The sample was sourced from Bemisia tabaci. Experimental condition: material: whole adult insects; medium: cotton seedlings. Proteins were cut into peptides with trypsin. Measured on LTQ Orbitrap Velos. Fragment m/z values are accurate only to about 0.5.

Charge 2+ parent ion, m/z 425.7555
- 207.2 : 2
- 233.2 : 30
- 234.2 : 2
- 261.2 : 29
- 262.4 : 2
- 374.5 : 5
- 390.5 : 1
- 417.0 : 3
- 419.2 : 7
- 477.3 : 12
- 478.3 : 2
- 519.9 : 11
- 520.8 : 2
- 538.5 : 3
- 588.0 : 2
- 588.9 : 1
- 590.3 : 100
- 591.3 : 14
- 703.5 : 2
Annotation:
mz,ion
233.2,a2
261.2,b2
477.3,y5
478.3,y5 13C
590.3,y6
591.3,y6 13C
703.5,y7
Candidate: FLLSAATK (very high, 99%)
Precursor mass error: +0.5 ppm | Taxon: Bemisia tabaci | Neutral mass: 849.496 Da | Stretches of unproven order: S4-K8